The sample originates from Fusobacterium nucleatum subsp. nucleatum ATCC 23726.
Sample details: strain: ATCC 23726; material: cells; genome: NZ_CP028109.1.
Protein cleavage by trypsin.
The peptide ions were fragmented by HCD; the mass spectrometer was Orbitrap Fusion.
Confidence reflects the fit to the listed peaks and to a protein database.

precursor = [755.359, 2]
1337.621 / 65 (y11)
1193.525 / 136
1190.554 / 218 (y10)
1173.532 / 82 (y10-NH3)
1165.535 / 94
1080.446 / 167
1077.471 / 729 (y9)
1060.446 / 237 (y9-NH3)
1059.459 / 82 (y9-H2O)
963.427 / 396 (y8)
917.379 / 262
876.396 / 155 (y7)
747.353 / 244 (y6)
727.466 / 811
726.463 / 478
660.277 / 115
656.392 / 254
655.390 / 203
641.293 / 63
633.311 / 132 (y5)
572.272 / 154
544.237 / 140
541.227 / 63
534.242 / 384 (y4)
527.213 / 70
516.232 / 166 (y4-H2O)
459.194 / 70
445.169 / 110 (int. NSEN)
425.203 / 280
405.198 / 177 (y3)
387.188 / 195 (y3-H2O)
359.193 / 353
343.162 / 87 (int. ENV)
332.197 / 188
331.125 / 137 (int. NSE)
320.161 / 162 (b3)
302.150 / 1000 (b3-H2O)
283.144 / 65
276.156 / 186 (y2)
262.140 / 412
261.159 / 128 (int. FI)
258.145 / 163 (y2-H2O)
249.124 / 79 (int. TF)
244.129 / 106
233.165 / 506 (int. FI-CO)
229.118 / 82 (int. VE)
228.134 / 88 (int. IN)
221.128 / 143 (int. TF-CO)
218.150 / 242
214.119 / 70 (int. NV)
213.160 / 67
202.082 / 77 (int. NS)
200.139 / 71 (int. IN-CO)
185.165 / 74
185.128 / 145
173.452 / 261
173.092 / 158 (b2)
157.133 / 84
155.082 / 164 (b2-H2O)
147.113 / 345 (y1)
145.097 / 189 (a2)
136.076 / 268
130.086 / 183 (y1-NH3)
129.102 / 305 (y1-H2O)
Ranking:
#1 ATFINSENVEEEK: 99%
Modifications: none; Calculated monoisotopic mass: 1508.6995 Da; Explained intensity: 58%; Bonds covered: 11 of 12; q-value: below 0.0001; Measured neutral mass: 1508.703 Da